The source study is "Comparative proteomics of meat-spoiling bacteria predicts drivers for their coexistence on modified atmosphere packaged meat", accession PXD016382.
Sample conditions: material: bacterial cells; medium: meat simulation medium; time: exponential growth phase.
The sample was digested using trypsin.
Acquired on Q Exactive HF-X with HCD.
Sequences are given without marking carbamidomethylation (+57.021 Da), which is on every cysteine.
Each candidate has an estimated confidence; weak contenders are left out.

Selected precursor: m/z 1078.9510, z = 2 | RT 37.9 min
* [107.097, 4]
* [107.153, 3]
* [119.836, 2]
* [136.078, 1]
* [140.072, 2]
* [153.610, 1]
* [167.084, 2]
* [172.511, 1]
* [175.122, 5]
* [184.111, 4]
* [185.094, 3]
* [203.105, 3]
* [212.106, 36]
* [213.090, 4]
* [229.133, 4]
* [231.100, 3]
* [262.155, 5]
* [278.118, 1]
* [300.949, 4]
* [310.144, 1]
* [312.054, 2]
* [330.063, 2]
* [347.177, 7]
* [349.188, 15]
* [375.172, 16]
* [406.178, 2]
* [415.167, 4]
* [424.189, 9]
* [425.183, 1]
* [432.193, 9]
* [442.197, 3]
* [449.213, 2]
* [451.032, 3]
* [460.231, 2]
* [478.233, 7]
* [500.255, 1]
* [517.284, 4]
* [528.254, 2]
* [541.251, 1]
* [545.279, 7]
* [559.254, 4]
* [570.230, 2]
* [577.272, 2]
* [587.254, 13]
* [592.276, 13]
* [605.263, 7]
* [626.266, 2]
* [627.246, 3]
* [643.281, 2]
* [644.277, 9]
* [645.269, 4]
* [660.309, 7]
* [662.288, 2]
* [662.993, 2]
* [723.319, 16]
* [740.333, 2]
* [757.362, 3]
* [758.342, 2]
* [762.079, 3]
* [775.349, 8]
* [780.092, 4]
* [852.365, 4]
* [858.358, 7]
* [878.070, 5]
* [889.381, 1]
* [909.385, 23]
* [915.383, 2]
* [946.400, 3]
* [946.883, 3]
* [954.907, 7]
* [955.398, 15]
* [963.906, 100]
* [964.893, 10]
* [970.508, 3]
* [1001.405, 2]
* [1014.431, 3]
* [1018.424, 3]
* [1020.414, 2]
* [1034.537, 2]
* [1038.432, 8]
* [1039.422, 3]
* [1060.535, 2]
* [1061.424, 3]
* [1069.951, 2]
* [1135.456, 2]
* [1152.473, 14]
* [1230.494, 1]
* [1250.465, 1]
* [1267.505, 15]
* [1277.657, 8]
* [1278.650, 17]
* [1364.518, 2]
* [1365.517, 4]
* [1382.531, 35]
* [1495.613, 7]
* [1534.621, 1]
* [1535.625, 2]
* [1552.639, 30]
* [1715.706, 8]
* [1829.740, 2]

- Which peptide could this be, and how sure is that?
  ETPNYGIDDNEGEMNESSR
Confidence: 0.99

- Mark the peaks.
  136.078	immonium Y
175.122	y1
184.111	internal PN-CO
203.105	a2
212.106	internal PN
213.090	b2-H2O
231.100	b2
262.155	y2
278.118	internal NY
310.144	b3-H2O
349.188	y3
375.172	internal PNY
424.189	b4-H2O
432.193	internal PNYG
442.197	b4
478.233	y4
545.279	internal PNYGI
577.272	a5
587.254	b5-H2O
592.276	y5
605.263	b5
644.277	b6-H2O
660.309	internal PNYGID
662.288	b6
723.319	y6
757.362	b7-H2O
758.342	b7-NH3
852.365	y7
858.358	y15^2+
909.385	y8
915.383	y16^2+
954.907	y17-H2O^2+
955.398	y17-NH3^2+
963.906	y17^2+
1014.431	y18^2+
1020.414	y9-H2O
1038.432	y9
1069.951	parent-H2O^2+
1135.456	y10-NH3
1152.473	y10
1250.465	y11-NH3
1267.505	y11
1364.518	y12-H2O
1365.517	y12-NH3
1382.531	y12
1495.613	y13
1534.621	y14-H2O
1535.625	y14-NH3
1552.639	y14
1715.706	y15
1829.740	y16

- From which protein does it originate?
  DUF1510 domain-containing protein (BTBSAS_110038, A0A291KHM4, Brochothrix thermosphacta), residues 21 to 39.